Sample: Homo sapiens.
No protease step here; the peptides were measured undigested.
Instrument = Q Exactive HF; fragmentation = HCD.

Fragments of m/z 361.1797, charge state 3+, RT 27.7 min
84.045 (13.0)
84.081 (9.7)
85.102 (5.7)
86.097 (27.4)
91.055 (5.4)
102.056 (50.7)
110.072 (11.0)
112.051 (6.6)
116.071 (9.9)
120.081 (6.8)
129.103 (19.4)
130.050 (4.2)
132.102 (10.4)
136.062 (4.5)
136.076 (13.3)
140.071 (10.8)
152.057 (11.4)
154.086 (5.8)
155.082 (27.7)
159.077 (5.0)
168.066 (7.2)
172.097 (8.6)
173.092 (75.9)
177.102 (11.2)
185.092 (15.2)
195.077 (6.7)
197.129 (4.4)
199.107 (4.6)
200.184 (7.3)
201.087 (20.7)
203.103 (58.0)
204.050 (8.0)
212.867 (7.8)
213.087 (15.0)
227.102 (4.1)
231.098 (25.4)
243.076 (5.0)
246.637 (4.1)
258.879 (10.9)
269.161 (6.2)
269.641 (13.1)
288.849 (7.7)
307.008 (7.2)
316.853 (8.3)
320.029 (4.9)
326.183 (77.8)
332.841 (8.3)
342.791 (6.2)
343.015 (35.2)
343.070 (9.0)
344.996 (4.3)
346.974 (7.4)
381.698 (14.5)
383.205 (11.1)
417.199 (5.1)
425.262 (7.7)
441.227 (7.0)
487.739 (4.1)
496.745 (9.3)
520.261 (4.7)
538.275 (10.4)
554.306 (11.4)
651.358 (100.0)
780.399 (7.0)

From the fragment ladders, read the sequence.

With m/z 361.1797 and charge 3+, the precursor has a neutral mass of 1080.517 Da.

For the y series, read from the C-terminus and start from water plus a proton (19.018):
y1 132.102: +113.084 = L/I
y2 269.161: +137.059 = H
y3 425.262: +156.101 = R
y4 554.306: +129.044 = E
y5 651.358: +97.052 = P
y6 780.399: +129.041 = E
Mass difference, last y ion to MH+: 301.13 = tentatively D + W, order unknown

These singly charged ions give only part of the sequence: [301.13 Da]EPERHL. L stands for leucine or isoleucine, which have the same mass.

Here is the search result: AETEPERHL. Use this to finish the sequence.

301.13 = AET (calculated 301.127)
The whole peptide comes to 1080.520 Da, against 1080.517 measured.

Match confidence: secure, 99%
What each peak is:
m/z 84.045: immonium E-H2O
m/z 86.097: immonium L/I
m/z 102.056: immonium E
m/z 110.072: immonium H
m/z 132.102: y1
m/z 173.092: a2
m/z 199.107: EP-CO internal
m/z 201.087: b2
m/z 203.103: ET-CO internal
m/z 213.087: ET-H2O internal
m/z 227.102: EP internal
m/z 231.098: ET internal
m/z 269.161: y2
m/z 326.183: y5^2+
m/z 381.698: y6-H2O^2+
m/z 383.205: PER internal
m/z 425.262: y3
m/z 441.227: y7^2+
m/z 496.745: y8-H2O^2+
m/z 520.261: PERH internal
m/z 554.306: y4
m/z 651.358: y5
m/z 780.399: y6